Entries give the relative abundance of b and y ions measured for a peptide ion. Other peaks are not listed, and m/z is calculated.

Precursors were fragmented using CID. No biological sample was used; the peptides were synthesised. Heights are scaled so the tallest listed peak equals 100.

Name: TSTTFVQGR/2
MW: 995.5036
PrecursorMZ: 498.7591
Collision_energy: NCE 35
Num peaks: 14
175.119 5 y1
189.087 23 b2
232.140 26 y2
360.199 44 y3
391.182 8 b4
404.719 38 y7++
448.235 5 y8++
459.267 100 y4
538.251 26 b5
606.336 62 y5
637.319 13 b6
707.383 41 y6
765.378 13 b7
808.431 62 y7

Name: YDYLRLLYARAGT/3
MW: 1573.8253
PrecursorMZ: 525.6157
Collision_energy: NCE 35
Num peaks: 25
279.098 29 b2
319.666 14 y6++
356.177 4 b5++
376.208 3 y7++
404.225 6 y4
412.719 13 b6++
432.751 3 y8++
442.161 9 b3
469.261 55 b7++
475.262 31 y5
510.801 21 y9++
550.792 21 b8++
555.245 3 b4
567.343 36 y10++
586.311 3 b9++
638.326 95 y6
648.875 100 y11++
664.362 5 b10++
699.880 3 b11++
706.388 43 y12++
711.346 12 b5
728.391 22 b12++
751.410 30 y7
824.430 13 b6
937.514 9 b7

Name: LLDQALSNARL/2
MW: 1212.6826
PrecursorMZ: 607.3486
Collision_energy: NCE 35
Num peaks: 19
227.175 7 b2
288.203 8 y2
342.202 8 b3
359.240 11 y3
436.751 1 y8++
470.261 7 b4
473.283 18 y4
494.265 10 y9++
541.298 100 b5
550.807 9 y10++
560.315 52 y5
654.382 16 b6
673.399 38 y6
741.414 4 b7
744.436 20 y7
855.457 3 b8
872.495 9 y8
926.494 3 b9
987.522 26 y9

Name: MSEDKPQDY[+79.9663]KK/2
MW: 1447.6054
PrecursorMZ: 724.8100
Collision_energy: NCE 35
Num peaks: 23
219.080 4 b2
275.208 2 y2
348.122 5 b3
429.691 2 y6++
463.149 40 b4
493.739 25 y7++
518.237 57 y3
551.252 20 y8++
591.244 13 b5
615.774 11 y9++
633.264 14 y4
651.757 9 b10++
659.290 15 y10++
688.297 3 b6
761.323 3 y5
816.356 7 b7
858.376 100 y6
931.383 49 b8
986.471 35 y7
1101.498 7 y8
1174.412 11 b9
1302.507 13 b10
1317.572 2 y10